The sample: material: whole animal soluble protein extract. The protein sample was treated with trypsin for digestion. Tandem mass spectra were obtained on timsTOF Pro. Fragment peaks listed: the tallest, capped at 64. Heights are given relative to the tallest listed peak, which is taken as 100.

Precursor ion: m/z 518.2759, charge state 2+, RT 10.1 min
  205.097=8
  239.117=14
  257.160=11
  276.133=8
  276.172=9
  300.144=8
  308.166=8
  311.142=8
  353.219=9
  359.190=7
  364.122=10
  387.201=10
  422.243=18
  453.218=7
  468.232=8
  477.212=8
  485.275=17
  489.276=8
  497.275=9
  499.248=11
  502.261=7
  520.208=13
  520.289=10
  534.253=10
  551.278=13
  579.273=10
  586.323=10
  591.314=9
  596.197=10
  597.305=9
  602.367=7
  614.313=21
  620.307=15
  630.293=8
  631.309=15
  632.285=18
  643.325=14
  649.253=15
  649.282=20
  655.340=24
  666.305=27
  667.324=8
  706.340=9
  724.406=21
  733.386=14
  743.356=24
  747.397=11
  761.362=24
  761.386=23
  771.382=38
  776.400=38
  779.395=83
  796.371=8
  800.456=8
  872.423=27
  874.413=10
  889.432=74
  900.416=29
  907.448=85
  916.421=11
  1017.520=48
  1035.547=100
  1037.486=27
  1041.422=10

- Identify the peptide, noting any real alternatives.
  KQLDEFQK
Conf.: almost certain

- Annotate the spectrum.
  257.16 b2, 353.22 b3-17, 422.24 y3, 485.28 b4, 534.25 y4-17, 551.28 y4, 614.31 b5, 649.28 y5-17, 666.31 y5, 733.39 a6, 761.39 b6, 779.40 y6, 872.42 b7-17, 889.43 b7, 907.45 y7, 1035.55 prec